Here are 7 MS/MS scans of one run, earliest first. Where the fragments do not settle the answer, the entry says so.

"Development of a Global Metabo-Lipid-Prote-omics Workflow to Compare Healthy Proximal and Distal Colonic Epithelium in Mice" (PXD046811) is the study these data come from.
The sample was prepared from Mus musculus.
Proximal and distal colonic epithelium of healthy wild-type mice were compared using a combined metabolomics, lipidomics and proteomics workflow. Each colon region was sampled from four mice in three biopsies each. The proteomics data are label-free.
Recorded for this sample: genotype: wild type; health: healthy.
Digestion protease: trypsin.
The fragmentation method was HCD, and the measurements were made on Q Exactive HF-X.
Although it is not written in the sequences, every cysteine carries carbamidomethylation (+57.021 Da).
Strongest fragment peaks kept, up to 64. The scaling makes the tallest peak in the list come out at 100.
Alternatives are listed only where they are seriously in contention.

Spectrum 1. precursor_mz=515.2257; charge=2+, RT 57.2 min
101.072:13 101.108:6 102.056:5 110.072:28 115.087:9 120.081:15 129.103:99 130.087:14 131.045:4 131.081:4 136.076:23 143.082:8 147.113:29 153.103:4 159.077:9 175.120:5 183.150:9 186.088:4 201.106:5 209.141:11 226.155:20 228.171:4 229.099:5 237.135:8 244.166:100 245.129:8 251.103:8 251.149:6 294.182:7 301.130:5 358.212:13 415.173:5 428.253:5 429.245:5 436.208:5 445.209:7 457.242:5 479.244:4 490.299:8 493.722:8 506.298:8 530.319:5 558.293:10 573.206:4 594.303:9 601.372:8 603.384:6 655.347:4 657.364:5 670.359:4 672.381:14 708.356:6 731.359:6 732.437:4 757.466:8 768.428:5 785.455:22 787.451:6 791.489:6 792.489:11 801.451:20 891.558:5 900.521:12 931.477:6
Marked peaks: 147.113 = y1+ | 294.182 = y2+ | 457.242 = y3+ | 594.303 = y4+ | 708.356 = y5+ | 436.208 = y6++ | 573.206 = b4+ | 129.103 = y1-H2O+ | 130.087 = y1-NH3+ | 131.045 = a1+ | 415.173 = int YNH | 101.108 = Imm-K | 110.072 = Imm-H | 120.081 = Imm-F | 136.076 = Imm-Y
First choice: (carb)-DYNHYFK
Reliability: 70%
Other possibilities: none close

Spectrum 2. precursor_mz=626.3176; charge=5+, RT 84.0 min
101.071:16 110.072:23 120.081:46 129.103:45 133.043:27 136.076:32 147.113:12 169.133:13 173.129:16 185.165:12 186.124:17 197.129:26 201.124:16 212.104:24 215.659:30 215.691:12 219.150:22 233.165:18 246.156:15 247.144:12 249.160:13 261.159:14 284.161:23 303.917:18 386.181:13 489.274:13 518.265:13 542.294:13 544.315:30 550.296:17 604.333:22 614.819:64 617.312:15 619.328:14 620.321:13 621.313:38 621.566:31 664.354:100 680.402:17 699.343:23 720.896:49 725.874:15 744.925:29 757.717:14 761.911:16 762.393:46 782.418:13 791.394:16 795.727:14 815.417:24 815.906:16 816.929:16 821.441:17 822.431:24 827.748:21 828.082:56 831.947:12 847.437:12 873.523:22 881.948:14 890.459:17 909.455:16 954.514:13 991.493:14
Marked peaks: 550.296 = y9++ | 614.819 = y10++ | 664.354 = y11++ | 720.896 = y12++ | 542.294 = b9++ | 619.328 = b11++ | 699.343 = b12++ | 101.071 = Imm-Q | 110.072 = Imm-H | 120.081 = Imm-F | 133.043 = Imm-C(cam)
First choice: EKELSIHFVPGCCQLVEEEVNIPSRR as its M+2 isotope
Reliability: 85%
Other possibilities: none close
Mods: only the fixed ones; Monoisotopic mass: 3124.5434 Da; Protein's organism: Mus musculus; Residues the ladder does not order: E1-V9, P10-G11, C13-Q14, E18-R26

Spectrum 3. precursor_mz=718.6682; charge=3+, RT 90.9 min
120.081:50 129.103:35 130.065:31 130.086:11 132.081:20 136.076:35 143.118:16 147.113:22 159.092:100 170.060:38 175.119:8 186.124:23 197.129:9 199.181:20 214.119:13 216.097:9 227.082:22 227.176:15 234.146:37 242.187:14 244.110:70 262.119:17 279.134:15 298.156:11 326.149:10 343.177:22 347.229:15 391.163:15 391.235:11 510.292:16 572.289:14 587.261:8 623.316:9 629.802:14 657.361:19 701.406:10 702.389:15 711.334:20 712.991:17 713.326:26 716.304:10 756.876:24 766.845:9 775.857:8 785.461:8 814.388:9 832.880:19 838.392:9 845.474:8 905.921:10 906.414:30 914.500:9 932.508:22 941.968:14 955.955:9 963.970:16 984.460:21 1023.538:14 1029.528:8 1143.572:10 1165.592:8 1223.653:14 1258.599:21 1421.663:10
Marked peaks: 147.113 = y1+ | 234.146 = y2+ | 347.229 = y3+ | 510.292 = y4+ | 657.361 = y5+ | 785.461 = y6+ | 914.500 = y7+ | 1029.528 = y8+ | 1143.572 = y9+ | 572.289 = y9++ | 1258.599 = y10+ | 629.802 = y10++ | 1421.663 = y11+ | 711.334 = y11++ | 775.857 = y12++ | 832.880 = y13++ | 906.414 = y14++ | 955.955 = y15++ | 984.460 = y16++ | 244.110 = b2+ | 343.177 = b3+ | 129.103 = y1-H2O+ | 130.086 = y1-NH3+ | 766.845 = y12-H2O++ | 587.261 = b5-NH3+ | 716.304 = b6-NH3+ | 712.991 = p-NH3+++ | 262.119 = int FN | 391.163 = int FNE | 120.081 = Imm-F | 136.076 = Imm-Y | 159.092 = Imm-W | 713.326 = p-NH3+++ iso1
First choice: WGVFNEYN(deam)NDEKFYLSK
Reliability: 99%
Other possibilities: none close
Mods: deamidation on N8; Monoisotopic mass: 2152.9742 Da; Protein's organism: Mus musculus; Residues the ladder does not order: none

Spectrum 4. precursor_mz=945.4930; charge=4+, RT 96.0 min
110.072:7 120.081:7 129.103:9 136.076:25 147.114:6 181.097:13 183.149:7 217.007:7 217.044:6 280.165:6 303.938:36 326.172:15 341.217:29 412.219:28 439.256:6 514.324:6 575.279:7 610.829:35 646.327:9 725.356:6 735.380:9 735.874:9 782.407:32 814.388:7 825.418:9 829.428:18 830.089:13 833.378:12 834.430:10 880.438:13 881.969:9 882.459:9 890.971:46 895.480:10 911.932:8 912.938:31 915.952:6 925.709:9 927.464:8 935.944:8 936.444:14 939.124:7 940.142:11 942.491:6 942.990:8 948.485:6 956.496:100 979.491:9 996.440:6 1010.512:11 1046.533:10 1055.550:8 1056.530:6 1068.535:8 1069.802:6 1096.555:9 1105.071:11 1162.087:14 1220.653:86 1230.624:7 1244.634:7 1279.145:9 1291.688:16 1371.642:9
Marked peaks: 147.114 = y1+ | 341.217 = y3+ | 782.407 = y8+ | 895.480 = y9+ | 1010.512 = y10+ | 1220.653 = y12+ | 610.829 = y12++ | 1291.688 = y13+ | 725.356 = b7+ | 1230.624 = b12+ | 735.380 = b15++ | 834.430 = b17++ | 890.971 = b18++ | 956.496 = b19++ | 1055.550 = b21++ | 1105.071 = b22++ | 1162.087 = b23++ | 829.428 = b24+++ | 1279.145 = b25++ | 129.103 = y1-H2O+ | 825.418 = b17-H2O++ | 881.969 = b18-H2O++ | 882.459 = b18-NH3++ | 1046.533 = b21-H2O++ | 1096.555 = b22-NH3++ | 326.172 = int PLD | 412.219 = int PTVN | 439.256 = int PLDL | 575.279 = int PTVNY | 110.072 = Imm-H | 136.076 = Imm-Y
First choice: NLVSHSSPLASHPAAPTLMPTVNYAPLDLPGSAEPPK as its M+2 isotope
Reliability: 90%
Other possibilities: none close
Mods: none; Monoisotopic mass: 3775.9243 Da; Protein's organism: Mus musculus; Residues the ladder does not order: N1-S7, P8-H12, P13-A15, P16-T17, P20-T21, P26-L27, P30-E34

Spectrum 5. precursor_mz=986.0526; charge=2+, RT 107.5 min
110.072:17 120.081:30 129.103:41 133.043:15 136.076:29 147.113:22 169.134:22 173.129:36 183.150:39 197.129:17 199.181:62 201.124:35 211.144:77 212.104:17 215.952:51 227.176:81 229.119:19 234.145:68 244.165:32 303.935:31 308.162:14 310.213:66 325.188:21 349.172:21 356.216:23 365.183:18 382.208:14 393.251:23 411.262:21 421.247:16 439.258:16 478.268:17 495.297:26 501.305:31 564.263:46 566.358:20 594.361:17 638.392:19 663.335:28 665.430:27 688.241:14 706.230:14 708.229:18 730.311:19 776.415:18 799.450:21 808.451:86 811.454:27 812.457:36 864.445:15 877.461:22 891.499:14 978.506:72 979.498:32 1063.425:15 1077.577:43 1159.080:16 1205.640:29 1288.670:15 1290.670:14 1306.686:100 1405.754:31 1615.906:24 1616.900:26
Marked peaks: 147.113 = y1+ | 234.145 = y2+ | 349.172 = y3+ | 564.263 = y5+ | 663.335 = y6+ | 776.415 = y7+ | 877.461 = y8+ | 978.506 = y9+ | 1077.577 = y10+ | 1205.640 = y11+ | 1306.686 = y12+ | 1405.754 = y13+ | 1615.906 = y15+ | 808.451 = y15++ | 227.176 = b2+ | 356.216 = b3+ | 566.358 = b5+ | 665.430 = b6+ | 129.103 = y1-H2O+ | 1288.670 = y12-H2O+ | 799.450 = y15-H2O++ | 199.181 = a2+ | 173.129 = int VT-CO | 183.150 = int PL-CO | 201.124 = int VT | 211.144 = int PL | 310.213 = int PLV | 411.262 = int PLVT | 439.258 = int EPLV | 638.392 = int PLVTQV | 1616.900 = y15+ iso1
First choice: LLEPLVTQVTTLVNTN(deam)SK
Reliability: 98%
Other possibilities: none close
Mods: deamidation on N16; Monoisotopic mass: 1970.0936 Da; Protein's organism: Mus musculus; Residues the ladder does not order: P4-L5, N14-T15

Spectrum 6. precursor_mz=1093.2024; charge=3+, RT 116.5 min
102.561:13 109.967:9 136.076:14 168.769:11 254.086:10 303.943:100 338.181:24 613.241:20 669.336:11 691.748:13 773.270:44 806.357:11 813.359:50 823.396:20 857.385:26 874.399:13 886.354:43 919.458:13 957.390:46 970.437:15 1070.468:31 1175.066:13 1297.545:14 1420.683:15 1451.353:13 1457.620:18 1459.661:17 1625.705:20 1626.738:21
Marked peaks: 338.181 = y2+ | 613.241 = y4+ | 773.270 = y5+ | 886.354 = y6+ | 957.390 = y7+ | 1070.468 = y8+ | 1457.620 = y12+ | 1625.705 = y14+ | 813.359 = y14++ | 136.076 = Imm-Y
First choice: LYTSNM(ox)ILVSAINGASPAGGCLLALCCDYR as its M+1 isotope
Reliability: 55%
Other possibilities: LYTSNM(ox)ILVSAIN(deam)GASPAGGCLLALCCDYR, probability 20%; LYTSNMILVSAINGASP(ox)AGGCLLALCCDYR as its M+1 isotope, probability 5%
Protein's organism: Mus musculus

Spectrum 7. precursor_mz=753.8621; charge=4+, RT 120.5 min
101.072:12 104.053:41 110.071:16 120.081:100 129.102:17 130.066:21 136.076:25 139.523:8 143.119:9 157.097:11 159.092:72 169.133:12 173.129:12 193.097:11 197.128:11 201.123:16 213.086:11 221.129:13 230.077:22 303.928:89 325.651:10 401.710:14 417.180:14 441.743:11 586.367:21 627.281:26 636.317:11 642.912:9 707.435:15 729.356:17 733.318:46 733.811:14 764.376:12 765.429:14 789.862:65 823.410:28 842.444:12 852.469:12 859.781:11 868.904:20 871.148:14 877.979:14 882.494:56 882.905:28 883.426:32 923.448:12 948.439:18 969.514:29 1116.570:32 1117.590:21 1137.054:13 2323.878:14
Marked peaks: 417.180 = y3+ | 882.494 = y7+ | 441.743 = y7++ | 969.514 = y8+ | 1116.570 = y9+ | 627.281 = b11++ | 733.318 = b13++ | 789.862 = b14++ | 882.905 = b15++ | 948.439 = b16++ | 157.097 = a2+ | 169.133 = int VP-CO | 197.128 = int VP | 213.086 = int PD | 101.072 = Imm-Q | 104.053 = Imm-M | 110.071 = Imm-H | 120.081 = Imm-F | 159.092 = Imm-W
First choice: SPFHSMLHMGQPDLWMFSPIRVPWD as its M+1 isotope
Reliability: 90%
Other possibilities: none close
Mods: none; Monoisotopic mass: 3010.4081 Da; Protein's organism: Mus musculus; Residues the ladder does not order: S1-Q11, P12-D13, P19-V22, P23-D25